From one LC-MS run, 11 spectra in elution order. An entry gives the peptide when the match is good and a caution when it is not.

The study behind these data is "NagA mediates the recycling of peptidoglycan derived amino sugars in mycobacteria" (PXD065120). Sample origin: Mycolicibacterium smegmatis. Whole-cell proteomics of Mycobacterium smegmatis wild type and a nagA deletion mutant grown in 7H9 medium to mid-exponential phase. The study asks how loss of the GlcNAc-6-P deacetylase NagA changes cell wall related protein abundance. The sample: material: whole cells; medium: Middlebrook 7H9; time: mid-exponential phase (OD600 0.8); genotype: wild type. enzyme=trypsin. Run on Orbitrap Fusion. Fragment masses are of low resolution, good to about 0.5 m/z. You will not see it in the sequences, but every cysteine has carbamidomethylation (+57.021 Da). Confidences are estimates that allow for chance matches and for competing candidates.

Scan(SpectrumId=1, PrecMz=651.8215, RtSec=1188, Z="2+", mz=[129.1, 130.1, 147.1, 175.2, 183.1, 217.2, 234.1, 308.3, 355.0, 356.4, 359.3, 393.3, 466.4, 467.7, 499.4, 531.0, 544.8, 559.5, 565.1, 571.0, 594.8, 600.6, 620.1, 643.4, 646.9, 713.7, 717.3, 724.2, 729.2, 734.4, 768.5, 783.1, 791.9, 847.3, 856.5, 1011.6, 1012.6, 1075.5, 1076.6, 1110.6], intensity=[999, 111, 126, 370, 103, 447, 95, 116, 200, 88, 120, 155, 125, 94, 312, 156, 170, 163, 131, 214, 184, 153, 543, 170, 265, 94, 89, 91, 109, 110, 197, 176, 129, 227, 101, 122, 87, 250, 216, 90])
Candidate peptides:
  KVSAGM[+15.9949]ASYSASK | 90%
Mods: oxidation on M6; Monoisotopic mass: 1301.6286 Da; Precursor mass error: -0.1 ppm; Explained intensity: 28%; Organism: Mycolicibacterium smegmatis; Order taken from the database: K1-V2, S3-A11
Identified fragments: y1-H2O = 129.1, y1 = 147.1, y2-NH3 = 217.2, y2 = 234.1, y11 = 1075.5, y11 13C = 1076.6

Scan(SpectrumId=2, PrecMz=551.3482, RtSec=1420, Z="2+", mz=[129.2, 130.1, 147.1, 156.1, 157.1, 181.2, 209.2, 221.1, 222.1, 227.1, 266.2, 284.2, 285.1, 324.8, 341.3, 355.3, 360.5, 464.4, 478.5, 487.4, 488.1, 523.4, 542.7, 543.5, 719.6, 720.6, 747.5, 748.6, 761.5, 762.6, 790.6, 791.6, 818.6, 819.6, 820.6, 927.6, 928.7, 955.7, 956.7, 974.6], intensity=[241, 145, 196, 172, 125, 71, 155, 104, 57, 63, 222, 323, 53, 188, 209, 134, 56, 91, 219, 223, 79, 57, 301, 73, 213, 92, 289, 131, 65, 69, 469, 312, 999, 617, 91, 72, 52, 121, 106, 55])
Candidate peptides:
  ALRPLPVAHK | 99%
Mods: none; Monoisotopic mass: 1100.6818 Da; Precursor mass error: -0.0 ppm; Explained intensity: 66%; Order taken from the database: A1-R3, P4-P6
Identified fragments: y1-H2O = 129.2, y1 = 147.1, y2-H2O = 266.2, y2 = 284.2, b6 2+ = 324.8, b3 = 341.3, y3 = 355.3, b9 2+ = 478.5, a5 = 523.4, parent-H2O 2+ = 542.7, b7 = 747.5, b7 13C = 748.6, y7 = 761.5, a8 = 790.6, b8 = 818.6, b8 13C = 819.6, a9 = 927.6, b9 = 955.7

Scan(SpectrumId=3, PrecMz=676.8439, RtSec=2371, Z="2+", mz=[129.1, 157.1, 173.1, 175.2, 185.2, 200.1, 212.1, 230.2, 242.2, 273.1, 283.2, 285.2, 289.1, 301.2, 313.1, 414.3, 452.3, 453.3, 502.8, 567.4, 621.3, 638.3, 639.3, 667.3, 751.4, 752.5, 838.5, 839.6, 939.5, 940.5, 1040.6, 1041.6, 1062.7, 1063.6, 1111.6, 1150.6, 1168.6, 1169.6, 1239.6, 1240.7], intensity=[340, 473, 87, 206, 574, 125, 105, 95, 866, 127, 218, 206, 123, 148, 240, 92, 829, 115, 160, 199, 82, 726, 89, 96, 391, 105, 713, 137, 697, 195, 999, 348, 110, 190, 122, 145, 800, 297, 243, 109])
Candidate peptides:
  IAGATTSLADYNR | 99%
Mods: none; Monoisotopic mass: 1351.6732 Da; Precursor mass error: +0.0 ppm; Explained intensity: 85%; Organism: Mycolicibacterium smegmatis; Order taken from the database: none
Identified fragments: a2 = 157.1, y1 = 175.2, b2 = 185.2, b3 = 242.2, a4 = 285.2, y2 = 289.1, b4 = 313.1, b5 = 414.3, y3 = 452.3, y3 13C = 453.3, y4 = 567.4, y5-NH3 = 621.3, y5 = 638.3, y5 13C = 639.3, y6 = 751.4, y6 13C = 752.5, y7 = 838.5, y7 13C = 839.6, y8 = 939.5, y8 13C = 940.5, y9 = 1040.6, y9 13C = 1041.6, y10 = 1111.6, y11-H2O or a12 = 1150.6, y11 = 1168.6, y11 13C = 1169.6, y12 = 1239.6, y12 13C = 1240.7

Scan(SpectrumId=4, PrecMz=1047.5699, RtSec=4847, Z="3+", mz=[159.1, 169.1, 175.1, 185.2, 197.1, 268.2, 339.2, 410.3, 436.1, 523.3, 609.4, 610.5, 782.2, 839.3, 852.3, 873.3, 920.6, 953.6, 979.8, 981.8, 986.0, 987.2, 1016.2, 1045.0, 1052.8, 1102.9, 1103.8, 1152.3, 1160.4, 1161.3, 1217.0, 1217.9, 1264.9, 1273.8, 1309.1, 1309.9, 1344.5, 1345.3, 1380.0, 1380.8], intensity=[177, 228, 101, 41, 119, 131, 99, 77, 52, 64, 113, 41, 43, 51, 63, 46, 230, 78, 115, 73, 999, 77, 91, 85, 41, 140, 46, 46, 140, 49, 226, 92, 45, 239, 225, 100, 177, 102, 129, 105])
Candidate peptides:
  SVPVAAALLDDKQRPALLEATEKDYASLR | 90%
Mods: none; Monoisotopic mass: 3139.6877 Da; Precursor mass error: +0.0 ppm; Explained intensity: 43%; Organism: Mycolicibacterium smegmatis; Order taken from the database: S1-P3, A7-L8, K12-E22, K23-D24, Y25-L28
Identified fragments: a2 = 159.1, b2-H2O = 169.1, y1 = 175.1, y5 = 609.4, y5 13C = 610.5, y7 = 852.3, y25 3+ or b10-NH3 = 920.6, y26 3+ = 953.6, y18 2+ = 1045.0, b11 = 1052.8, y19 2+ = 1102.9, y20 2+ = 1160.4, y21 2+ = 1217.0, y23 2+ = 1309.1, y24 2+ = 1344.5, y25 2+ = 1380.0

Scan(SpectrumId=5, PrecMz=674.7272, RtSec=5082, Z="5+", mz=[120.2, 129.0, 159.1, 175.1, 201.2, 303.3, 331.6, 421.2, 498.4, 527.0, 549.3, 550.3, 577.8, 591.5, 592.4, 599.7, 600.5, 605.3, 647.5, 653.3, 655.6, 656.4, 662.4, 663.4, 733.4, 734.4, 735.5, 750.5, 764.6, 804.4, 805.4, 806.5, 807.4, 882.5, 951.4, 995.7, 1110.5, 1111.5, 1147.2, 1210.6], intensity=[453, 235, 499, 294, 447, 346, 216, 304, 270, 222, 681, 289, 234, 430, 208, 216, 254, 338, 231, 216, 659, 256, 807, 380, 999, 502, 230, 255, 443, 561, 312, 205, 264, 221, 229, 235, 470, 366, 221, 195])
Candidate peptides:
  IDWHTDLNDPHVRDYINGEQFAALMDRK | 90%
Mods: none; Monoisotopic mass: 3368.5997 Da; Precursor mass error: -0.0 ppm; Explained intensity: 65%; Organism: Mycolicibacterium smegmatis; Order taken from the database: I1-T5, D6-N8, P10-I16, N17-E19, M25-D26, R27-K28
Identified fragments: immonium F = 120.2, y1-H2O = 129.0, immonium W = 159.1, a2 = 201.2, y2 = 303.3, y5 2+ = 331.6, b8 2+ = 498.4, y4 = 549.3, y4 13C = 550.3, b5 = 653.3, y5 = 662.4, y5 13C = 663.4, y6 = 733.4, y6 13C = 734.4, b19 3+ = 764.6, y7 = 804.4, y7 13C = 805.4, b20 3+ = 807.4, b16 2+ = 995.7, b9 = 1110.5, b9 13C = 1111.5, b20 2+ = 1210.6

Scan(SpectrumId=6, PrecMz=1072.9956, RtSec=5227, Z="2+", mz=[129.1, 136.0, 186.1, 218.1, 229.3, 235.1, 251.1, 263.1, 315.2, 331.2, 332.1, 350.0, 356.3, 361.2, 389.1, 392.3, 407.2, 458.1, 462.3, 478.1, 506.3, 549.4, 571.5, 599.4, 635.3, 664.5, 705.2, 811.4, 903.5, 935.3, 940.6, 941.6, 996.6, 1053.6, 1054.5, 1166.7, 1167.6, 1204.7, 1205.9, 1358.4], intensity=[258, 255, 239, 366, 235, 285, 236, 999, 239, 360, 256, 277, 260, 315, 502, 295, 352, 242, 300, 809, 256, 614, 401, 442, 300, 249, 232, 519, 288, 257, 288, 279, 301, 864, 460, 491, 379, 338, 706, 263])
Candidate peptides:
  M[+15.9949]DSGVETGSVIGGQFDSMLAK | 99%
Mods: oxidation on M1; Monoisotopic mass: 2143.9766 Da; Precursor mass error: +0.0 ppm; Explained intensity: 56%; Organism: Mycolicibacterium smegmatis; Order taken from the database: M1-D2, G8-V10, G13-Q14, A20-K21
Identified fragments: y1-H2O = 129.1, y2 = 218.1, a2 = 235.1, b2 = 263.1, y3 = 331.2, b3 = 350.0, b4-H2O = 389.1, b4 = 407.2, y4 = 462.3, b5 = 506.3, y5 = 549.4, b6 = 635.3, y6 = 664.5, y14 2+ = 705.2, y7 = 811.4, y9 = 996.6, y10 = 1053.6, y10 13C = 1054.5, y11 = 1166.7, y11 13C = 1167.6

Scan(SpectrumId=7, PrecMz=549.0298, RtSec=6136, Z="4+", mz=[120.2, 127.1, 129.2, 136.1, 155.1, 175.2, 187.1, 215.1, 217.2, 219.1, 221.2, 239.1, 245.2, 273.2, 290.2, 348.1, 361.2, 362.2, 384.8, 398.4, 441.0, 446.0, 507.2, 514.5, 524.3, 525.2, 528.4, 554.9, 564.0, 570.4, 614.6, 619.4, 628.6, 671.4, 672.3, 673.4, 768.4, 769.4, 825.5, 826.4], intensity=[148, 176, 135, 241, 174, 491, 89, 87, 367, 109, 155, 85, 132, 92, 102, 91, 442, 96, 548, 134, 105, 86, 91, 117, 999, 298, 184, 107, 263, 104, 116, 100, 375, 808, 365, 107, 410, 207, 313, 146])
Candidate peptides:
  DKDVVHTLFAEIGPFYADR | 98%
Mods: none; Monoisotopic mass: 2192.0902 Da; Precursor mass error: -0.1 ppm; Explained intensity: 76%; Organism: Mycolicibacterium smegmatis; Order taken from the database: D1-T7, L8-F9
Identified fragments: immonium F = 120.2, immonium Y = 136.1, y1 = 175.2, y2-NH3 = 273.2, y2 = 290.2, y3 = 361.2, y3 13C = 362.2, y6 2+ = 384.8, b7 2+ = 398.4, y4-NH3 = 507.2, y4 = 524.3, y4 13C = 525.2, b9 2+ = 528.4, b10-H2O 2+ = 554.9, b10 2+ = 564.0, b11-H2O 2+ = 619.4, b11 2+ = 628.6, y5 = 671.4, y5 13C = 672.3, y6 = 768.4, y6 13C = 769.4, y7 = 825.5, y7 13C = 826.4

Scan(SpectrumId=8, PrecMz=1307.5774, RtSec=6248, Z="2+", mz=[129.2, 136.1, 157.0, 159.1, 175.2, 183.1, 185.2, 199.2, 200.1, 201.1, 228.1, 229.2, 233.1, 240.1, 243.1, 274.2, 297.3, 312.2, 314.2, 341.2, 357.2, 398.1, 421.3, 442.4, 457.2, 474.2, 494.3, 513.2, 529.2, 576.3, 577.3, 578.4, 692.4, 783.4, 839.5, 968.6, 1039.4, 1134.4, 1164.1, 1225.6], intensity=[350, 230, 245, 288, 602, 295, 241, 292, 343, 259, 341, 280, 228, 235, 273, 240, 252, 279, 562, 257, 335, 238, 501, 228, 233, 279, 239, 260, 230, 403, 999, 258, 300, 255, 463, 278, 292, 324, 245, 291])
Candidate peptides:
  LGLPTDM[+15.9949]DYM[+15.9949]GYADAEFDGVFVR | 90%
Mods: oxidation on M7 and oxidation on M10; Monoisotopic mass: 2613.1403 Da; Precursor mass error: -0.0 ppm; Explained intensity: 33%; Organism: Mycolicibacterium smegmatis; Order taken from the database: L1-Y12, A13-A15, G19-V20
Identified fragments: immonium Y = 136.1, y1 = 175.2, y2 = 274.2, y3 = 421.3, y5 = 577.3, y5 13C = 578.4, y6 = 692.4, y7 = 839.5, y8 = 968.6, y11 = 1225.6

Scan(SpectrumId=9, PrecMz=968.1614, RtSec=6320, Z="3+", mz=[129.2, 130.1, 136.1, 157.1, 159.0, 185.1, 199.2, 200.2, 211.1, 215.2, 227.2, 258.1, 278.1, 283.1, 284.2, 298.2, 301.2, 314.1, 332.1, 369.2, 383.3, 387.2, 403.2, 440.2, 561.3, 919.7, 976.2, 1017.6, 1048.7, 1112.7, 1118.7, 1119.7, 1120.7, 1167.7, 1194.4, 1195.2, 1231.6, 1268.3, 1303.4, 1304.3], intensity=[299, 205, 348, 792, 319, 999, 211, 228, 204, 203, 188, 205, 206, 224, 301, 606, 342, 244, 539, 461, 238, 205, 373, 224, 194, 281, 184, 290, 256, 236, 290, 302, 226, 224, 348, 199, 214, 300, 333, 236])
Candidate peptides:
  ALIAFYEEQIEDAYKTGVMFSLHVK | 90%
Mods: none; Monoisotopic mass: 2901.4623 Da; Precursor mass error: +0.0 ppm; Explained intensity: 45%; Organism: Mycolicibacterium smegmatis; Order taken from the database: A1-L2, E7-K15, G17-L22, H23-K25
Identified fragments: y1-H2O = 129.2, immonium Y = 136.1, a2 = 157.1, b2 = 185.1, b3 = 298.2, b4 = 369.2, y3 = 383.3, y16 2+ or b24 3+ = 919.7, y9 = 1017.6, y19 2+ = 1112.7, y10 = 1118.7, y20 2+ = 1194.4, y22 2+ = 1303.4

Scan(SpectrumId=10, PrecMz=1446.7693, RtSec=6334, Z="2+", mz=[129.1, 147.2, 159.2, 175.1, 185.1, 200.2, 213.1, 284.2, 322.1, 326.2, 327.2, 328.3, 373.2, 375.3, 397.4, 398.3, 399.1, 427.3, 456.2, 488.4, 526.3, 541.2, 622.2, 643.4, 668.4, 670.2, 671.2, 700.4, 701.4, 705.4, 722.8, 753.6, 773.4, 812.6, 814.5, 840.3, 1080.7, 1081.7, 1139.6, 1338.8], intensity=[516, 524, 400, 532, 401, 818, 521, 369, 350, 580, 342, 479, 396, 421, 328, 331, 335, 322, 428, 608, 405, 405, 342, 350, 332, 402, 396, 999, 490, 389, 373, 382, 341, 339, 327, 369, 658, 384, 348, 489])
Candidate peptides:
  GLALVRDDSVIQAAVDEALAANPDIVEK | 90%
Mods: none; Monoisotopic mass: 2891.5240 Da; Precursor mass error: +0.0 ppm; Explained intensity: 29%; Organism: Mycolicibacterium smegmatis; Order taken from the database: G1-I11, Q12-A13, V15-A21, P23-D24, V26-E27
Identified fragments: y1-H2O = 129.1, y1 = 147.2, y3 = 375.3, y4 = 488.4, y6 = 700.4, y6 13C = 701.4, b14 2+ = 705.4, y7 = 814.5, b11 = 1139.6, b13 = 1338.8

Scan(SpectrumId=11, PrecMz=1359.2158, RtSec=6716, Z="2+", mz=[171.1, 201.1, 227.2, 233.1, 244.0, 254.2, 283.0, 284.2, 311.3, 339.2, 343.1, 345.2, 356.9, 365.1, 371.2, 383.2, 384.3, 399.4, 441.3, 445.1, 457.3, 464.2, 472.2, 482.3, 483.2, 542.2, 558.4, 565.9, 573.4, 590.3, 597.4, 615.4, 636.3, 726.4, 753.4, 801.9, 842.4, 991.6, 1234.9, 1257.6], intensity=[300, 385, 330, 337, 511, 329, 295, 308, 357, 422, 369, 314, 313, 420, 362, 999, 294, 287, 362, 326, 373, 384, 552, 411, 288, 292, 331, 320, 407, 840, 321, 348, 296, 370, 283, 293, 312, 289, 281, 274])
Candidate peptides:
  EGITVDQLDVIEINEAFAAVALASTK | 60%
  other | 40%
Identified fragments: b4-H2O = 383.2, b4-H2O 13C = 384.3, b5-H2O = 482.3, y6 = 590.3, b6-H2O = 597.4, b6 = 615.4, b7-NH3 = 726.4, y24-H2O 2+ or y24-NH3 2+ = 1257.6